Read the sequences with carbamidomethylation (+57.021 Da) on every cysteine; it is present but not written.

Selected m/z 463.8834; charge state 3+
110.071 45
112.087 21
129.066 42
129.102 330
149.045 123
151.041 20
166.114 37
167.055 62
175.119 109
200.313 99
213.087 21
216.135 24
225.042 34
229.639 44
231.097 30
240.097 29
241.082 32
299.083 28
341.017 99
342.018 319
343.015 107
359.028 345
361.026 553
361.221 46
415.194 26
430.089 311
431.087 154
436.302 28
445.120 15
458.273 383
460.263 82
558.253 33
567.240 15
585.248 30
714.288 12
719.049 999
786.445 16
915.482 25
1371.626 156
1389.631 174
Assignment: EQEREEEERR (probable, 90%)
PTMs: none
Chemical formula: C53H88N20O24
Calculated mass: 1388.6280 Da
Matched intensity: 11%
Bonds covered: 3 of 9
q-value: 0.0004
Peak identities: 1389.631 is parent, 175.119 is y1, 460.263 is y3, 166.114 is y2(2+), 558.253 is y8-17(2+), 241.082 is b2-17, 240.097 is b2-18, 415.194 is y6-18(2+), 112.087 is immonium R-17

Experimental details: Species sampled: Apis mellifera. Proteins were cut into peptides with trypsin. The instrument was Q Exactive.